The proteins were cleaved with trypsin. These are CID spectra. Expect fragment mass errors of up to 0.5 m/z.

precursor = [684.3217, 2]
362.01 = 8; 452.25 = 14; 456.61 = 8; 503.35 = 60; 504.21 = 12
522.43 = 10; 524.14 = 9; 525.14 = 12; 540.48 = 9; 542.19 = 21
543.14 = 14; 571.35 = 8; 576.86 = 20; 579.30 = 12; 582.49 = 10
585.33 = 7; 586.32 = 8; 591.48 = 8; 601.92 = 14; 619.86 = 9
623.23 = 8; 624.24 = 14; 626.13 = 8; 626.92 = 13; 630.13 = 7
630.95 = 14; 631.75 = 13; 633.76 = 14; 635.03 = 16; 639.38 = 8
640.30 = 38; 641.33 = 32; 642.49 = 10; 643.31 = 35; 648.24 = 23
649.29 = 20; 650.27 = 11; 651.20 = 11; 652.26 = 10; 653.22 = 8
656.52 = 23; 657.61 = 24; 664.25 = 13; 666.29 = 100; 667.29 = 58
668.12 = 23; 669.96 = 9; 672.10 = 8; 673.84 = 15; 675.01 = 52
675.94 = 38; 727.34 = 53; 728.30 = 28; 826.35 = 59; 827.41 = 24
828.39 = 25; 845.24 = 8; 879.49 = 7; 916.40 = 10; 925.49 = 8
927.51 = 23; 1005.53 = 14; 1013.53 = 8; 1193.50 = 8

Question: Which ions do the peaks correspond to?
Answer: 452.25 is y3, 640.30 is y5, 727.34 is y6, 826.35 is y7, 925.49 is y8, 591.48 is y10 2+, 542.19 is b5, 916.40 is b9, 1193.50 is b11, 524.14 is b5-H2O, 525.14 is b5-NH3, 624.24 is b6-NH3, 1013.53 is b10-NH3, 623.23 is y5-NH3 or b6-H2O, 675.01 is precursor-H2O 2+, 827.41 is y7 isotope

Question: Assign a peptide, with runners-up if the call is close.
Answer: {"GEQQVVSGMNYR": 0.99}

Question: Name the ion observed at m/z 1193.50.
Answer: The ion b11 accounts for m/z 1193.50: the first 11 residues (GEQQVVSGMNY), charge 1+.

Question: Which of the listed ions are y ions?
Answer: y3, y5, y6, y7, y8 and y10.